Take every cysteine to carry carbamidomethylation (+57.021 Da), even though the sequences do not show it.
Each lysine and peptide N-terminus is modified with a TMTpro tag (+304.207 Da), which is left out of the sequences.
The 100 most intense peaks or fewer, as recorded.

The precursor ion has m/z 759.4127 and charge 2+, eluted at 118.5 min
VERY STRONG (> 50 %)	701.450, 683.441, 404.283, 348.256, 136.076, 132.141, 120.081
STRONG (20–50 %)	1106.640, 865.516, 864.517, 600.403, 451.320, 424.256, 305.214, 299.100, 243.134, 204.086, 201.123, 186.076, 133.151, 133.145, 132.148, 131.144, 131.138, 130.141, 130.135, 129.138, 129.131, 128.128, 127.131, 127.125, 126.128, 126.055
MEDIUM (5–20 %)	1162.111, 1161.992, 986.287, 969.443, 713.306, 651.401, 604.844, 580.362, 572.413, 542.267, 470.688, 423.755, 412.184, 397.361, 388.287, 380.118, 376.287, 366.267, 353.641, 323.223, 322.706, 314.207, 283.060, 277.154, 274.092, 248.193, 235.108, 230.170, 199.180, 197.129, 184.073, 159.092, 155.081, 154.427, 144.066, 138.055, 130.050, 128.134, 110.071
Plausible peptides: {"VPVTYLELLS(ph)": "99%"}
Formula: C62[13C]7H114N11[15N]2O22P
Theoretical neutral mass: 1516.8115 Da
Matched intensity: 65%
Cleavages seen: 6 of 9
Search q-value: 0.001
Source protein: Endophilin-B2 (Sh3glb2, Q5PPJ9)
Order not fixed by the main ion series: P2-V3, L6-E7, L9-S10
Fragment annotation:
126.128 → reporter
127.125 → reporter
127.131 → reporter
128.128 → reporter
128.134 → reporter
129.131 → reporter
129.138 → reporter
130.135 → reporter
130.141 → reporter
131.138 → reporter
131.144 → reporter
132.141 → reporter
132.148 → reporter
133.145 → reporter
133.151 → reporter
136.076 → Y immonium
197.129 → int PV
201.123 → y2-H3PO4
243.134 → int LE
277.154 → int YL
299.100 → y2
305.214 → whole tag
314.207 → y3-H3PO4
376.287 → a1
404.283 → b1
412.184 → y3
572.413 → a3
600.403 → b3
683.441 → b4-H2O
701.450 → b4
864.517 → b5
1106.640 → b7

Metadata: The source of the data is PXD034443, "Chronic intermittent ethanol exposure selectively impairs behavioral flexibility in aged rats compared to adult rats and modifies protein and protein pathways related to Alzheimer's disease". Sampled organism(s): Rattus norvegicus. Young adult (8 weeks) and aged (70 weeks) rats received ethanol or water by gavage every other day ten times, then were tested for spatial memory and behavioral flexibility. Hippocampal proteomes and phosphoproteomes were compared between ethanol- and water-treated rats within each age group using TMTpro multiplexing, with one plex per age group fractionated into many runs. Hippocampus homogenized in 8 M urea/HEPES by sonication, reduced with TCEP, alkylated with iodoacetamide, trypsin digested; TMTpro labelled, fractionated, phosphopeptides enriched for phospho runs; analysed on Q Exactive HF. Sample details: material: hippocampus; time: aged (70 weeks old at start); extract: phosphopeptide enrichment; tmt mix: ethanol gavage and water gavage rats; fraction: 5. Digestion was done with trypsin. What were the spectra measured on? Q Exactive HF.